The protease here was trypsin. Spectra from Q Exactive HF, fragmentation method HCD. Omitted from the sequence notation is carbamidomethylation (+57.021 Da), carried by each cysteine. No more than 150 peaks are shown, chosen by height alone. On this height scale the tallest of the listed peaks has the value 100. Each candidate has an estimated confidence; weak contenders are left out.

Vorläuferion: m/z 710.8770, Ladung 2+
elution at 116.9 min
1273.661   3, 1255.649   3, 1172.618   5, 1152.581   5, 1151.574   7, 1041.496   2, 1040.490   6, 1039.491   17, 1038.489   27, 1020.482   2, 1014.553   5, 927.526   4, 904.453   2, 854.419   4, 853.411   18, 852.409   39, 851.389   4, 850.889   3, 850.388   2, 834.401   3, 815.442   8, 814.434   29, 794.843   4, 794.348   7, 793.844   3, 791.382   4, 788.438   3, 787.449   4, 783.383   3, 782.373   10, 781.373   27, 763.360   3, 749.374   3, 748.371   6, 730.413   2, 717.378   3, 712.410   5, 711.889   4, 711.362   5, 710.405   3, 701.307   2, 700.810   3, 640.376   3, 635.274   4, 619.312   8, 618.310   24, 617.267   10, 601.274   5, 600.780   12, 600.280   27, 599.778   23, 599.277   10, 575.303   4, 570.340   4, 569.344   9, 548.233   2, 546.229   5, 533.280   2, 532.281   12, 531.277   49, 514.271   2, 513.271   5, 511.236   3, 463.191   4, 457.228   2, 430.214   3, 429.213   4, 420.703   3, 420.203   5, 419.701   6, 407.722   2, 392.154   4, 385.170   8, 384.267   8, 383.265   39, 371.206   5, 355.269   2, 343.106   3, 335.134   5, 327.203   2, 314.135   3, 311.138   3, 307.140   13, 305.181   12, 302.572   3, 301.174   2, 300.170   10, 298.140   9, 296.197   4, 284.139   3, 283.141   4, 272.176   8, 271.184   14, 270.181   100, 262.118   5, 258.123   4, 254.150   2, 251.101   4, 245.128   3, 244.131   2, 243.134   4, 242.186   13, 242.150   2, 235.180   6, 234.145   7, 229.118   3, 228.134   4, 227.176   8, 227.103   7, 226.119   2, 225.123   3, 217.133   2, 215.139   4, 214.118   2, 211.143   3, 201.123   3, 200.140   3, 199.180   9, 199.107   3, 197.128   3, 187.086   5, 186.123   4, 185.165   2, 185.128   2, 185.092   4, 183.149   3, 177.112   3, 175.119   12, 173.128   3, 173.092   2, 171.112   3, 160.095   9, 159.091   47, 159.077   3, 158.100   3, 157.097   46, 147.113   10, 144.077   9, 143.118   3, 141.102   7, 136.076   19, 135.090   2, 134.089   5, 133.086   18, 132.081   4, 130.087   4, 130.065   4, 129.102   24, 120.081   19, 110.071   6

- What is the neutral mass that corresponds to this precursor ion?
  1419.739 Da, calculated as (m/z − 1.00728) × 2.

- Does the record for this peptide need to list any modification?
  Yes, the following: carbamylation on the N-terminus.

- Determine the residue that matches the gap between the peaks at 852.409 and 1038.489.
  The spacing comes out at 186.080. That corresponds to tryptophan (W), residue mass 186.079.

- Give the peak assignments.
  y(1)	147.113
y(2)	234.145
y(3)	305.181
y(5)	531.277
y(6)	618.310
y(7)	781.373
y(8)	852.409
y(9)	1038.489
y(10)	1151.574
b(1)	157.097
b(2)	270.181
b(3)	383.265
b(4)	569.344
b(5)	640.376
y(1)-NH3	130.087
y(5)-H2O	513.271
y(7)-H2O	763.360
y(8)-H2O	834.401
y(9)-H2O	1020.482
y(9)-NH3²⁺	511.236
a(1)	129.102
a(2)	242.186
a(3)	355.269
int(AS)	159.077
int(SP)	185.092
int(PE-CO)	199.107
int(IL-CO)	199.180
int(PE)	227.103
int(IL)	227.176
int(YS)	251.101
int(WA)	258.123
int(LW-CO)	272.176
int(PEA)	298.140
int(LW)	300.170
int(SPE)	314.135
int(LWA)	371.206
int(SPEA)	385.170
immonium Y	136.076
immonium W	159.091
b(1) M+1	158.100
immonium W M+1	160.095
b(2) M+1	271.184
int(LW) M+1	301.174
b(3) M+1	384.267
y(5)-H2O M+1	514.271
y(5) M+1	532.281
y(5) M+2	533.280
y(6) M+1	619.312
y(7) M+1	782.373
y(8) M+1	853.411
y(8) M+2	854.419
y(9) M+1	1039.491
y(9) M+2	1040.490
y(9) M+3	1041.496
y(10) M+1	1152.581

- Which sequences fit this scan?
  {"[Carbamyl]-LILWAYSPEASK": "fairly confident"}